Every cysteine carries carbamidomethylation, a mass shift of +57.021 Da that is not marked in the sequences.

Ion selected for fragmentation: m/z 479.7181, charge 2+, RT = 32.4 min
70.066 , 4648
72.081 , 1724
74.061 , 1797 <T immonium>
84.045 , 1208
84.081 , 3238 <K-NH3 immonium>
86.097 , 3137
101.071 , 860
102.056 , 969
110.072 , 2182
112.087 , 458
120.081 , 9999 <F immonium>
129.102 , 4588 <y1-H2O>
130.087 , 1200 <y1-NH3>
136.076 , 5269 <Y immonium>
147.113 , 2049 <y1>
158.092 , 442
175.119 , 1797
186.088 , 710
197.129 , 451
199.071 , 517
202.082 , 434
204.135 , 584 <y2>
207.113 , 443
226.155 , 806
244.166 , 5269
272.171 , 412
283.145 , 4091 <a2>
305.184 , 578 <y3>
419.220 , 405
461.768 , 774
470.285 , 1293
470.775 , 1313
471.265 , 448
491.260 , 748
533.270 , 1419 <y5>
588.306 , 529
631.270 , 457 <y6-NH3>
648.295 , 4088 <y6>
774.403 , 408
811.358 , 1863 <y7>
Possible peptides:
1) FYDNNTGK 99%
PTMs: none; Precursor error: +2.5 ppm; Share of listed intensity explained: 56%; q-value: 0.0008; Residues the ladder does not order: none

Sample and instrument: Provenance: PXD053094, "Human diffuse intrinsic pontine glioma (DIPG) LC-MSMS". The sample material stems from Homo sapiens. Sample details: material: anti-Flag immunoprecipitate from whole-cell lysate; extract: Flag affinity pull-down, SDS-PAGE gel bands. The digest was prepared with trypsin. Fragmentation by HCD; spectra measured on Q Exactive HF.